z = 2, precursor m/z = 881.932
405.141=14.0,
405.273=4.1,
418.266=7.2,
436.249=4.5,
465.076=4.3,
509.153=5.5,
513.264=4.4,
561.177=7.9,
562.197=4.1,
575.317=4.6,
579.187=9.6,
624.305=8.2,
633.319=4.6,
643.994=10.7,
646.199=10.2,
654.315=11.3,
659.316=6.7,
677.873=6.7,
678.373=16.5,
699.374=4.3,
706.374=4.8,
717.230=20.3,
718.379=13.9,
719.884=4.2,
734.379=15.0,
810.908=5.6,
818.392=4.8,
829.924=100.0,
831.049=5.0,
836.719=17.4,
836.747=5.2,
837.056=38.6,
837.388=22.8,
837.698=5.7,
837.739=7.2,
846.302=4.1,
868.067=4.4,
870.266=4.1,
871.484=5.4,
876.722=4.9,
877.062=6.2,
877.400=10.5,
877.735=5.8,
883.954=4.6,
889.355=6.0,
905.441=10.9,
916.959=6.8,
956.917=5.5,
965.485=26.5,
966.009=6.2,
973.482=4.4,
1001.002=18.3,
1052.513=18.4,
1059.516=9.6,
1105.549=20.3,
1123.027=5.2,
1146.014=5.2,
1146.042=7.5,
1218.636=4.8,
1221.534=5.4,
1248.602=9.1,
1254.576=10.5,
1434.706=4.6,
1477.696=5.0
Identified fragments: no assignments
Peptide matches: no reliable match
Measured neutral mass: 1761.849 Da

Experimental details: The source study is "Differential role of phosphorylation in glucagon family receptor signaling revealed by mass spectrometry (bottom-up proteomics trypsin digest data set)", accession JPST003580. The sample was sourced from Homo sapiens. The sample: strain: FreeStyle 293-F; material: cells; treatment: glucagon (1-29); dose: 1 µM; time: 10 min. Protease used: trypsin.